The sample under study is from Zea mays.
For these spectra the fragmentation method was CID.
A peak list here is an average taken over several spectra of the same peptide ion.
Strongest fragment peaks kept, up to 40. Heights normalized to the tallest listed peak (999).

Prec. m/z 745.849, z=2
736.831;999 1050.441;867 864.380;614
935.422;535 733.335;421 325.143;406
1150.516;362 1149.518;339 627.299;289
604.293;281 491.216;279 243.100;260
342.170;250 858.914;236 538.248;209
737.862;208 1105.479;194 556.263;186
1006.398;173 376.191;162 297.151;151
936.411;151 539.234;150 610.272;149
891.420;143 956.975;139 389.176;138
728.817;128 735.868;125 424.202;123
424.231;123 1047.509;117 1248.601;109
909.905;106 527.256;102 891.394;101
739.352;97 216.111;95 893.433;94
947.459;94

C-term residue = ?
That is arginine (R).

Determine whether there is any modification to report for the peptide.
No, nothing to report.

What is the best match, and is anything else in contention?
QNVVDAMELDGGSR
Assignment confidence: 0.99
Lower-ranked matches: none

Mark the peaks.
[(243.100, "b2"), (325.143, "b3-NH3"), (342.170, "b3"), (376.191, "y4"), (424.231, "b4-NH3"), (491.216, "y5"), (538.248, "b5-H2O"), (539.234, "b5-NH3"), (556.263, "b5"), (604.293, "y6"), (610.272, "b6-NH3"), (627.299, "b6"), (733.335, "y7"), (736.831, "parent-H2O^2"), (864.380, "y8"), (935.422, "y9"), (936.411, "y9 13C"), (1050.441, "y10"), (1149.518, "y11"), (1150.516, "y11 13C"), (1248.601, "y12")]

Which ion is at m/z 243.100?
mz=243.100; ion=b2; description=the first 2 residues (QN), charge 1+

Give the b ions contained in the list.
b2, b3, b5 and b6.

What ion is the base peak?
At m/z 736.831: parent-H2O^2, corresponding to the whole peptide after loss of water.

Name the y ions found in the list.
y4, y5, y6, y7, y8, y9, y10, y11 and y12.